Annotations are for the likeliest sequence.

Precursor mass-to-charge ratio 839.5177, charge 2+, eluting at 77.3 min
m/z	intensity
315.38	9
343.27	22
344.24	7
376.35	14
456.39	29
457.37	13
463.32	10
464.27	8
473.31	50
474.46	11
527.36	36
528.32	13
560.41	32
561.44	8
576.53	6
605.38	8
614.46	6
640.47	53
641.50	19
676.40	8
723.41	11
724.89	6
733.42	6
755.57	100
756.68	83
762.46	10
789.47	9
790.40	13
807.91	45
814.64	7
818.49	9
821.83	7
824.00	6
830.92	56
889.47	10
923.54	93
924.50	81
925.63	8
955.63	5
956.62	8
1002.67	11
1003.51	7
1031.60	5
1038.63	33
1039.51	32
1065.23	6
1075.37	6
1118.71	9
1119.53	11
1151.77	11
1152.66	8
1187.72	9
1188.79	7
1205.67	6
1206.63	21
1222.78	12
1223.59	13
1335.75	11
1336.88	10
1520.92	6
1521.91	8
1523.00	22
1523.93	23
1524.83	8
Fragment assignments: b5 at 755.57; y6 at 923.54; prec-H2O 2+ at 830.92; b4 at 640.47; y2 at 473.31; b3 at 527.36; y7 at 1038.63; y3 at 560.41; b2 at 456.39; b1 at 343.27; b4 isotope at 641.50; y1 at 376.35; b3 isotope at 528.32; y9 at 1222.78; y4 at 723.41; y8 at 1151.77; y2 isotope at 474.46; y10 at 1335.75; y10 isotope at 1336.88; a1 at 315.38; y5-H2O at 818.49; b8 at 1118.71; b9-H2O at 1187.72; y3 isotope at 561.44; y8 isotope at 1152.66; a6 at 814.64; y8 2+ at 576.53; b7 at 955.63
Ranked matches:
1. [+229.1629]-LLALN[+0.9840]SLYSPK[+229.1629] (99%)
Error: +5.4 ppm; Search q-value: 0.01; Protein match: DNA-dependent protein kinase catalytic subunit (PRKDC, P78527); Protein positions: 2539-2549; Neutral mass: 1677.021 Da; Order taken from the database: S6-L7

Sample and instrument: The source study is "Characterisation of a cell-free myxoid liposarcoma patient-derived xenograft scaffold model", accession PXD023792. Taxonomy: Homo sapiens. Decellularised scaffolds were homogenised, lysed in SDS/TEAB, reduced, alkylated (MMTS) and trypsin-digested by FASP, then TMT-labelled and analysed by LC-MS/MS on an Orbitrap Fusion. Recorded for this sample: material: decellularised tumour scaffold; clinical group: myxoid liposarcoma. Protein cleavage by trypsin. MS instrument: Orbitrap Fusion | fragmentation: CID. Fragment tolerance: 0.5 m/z.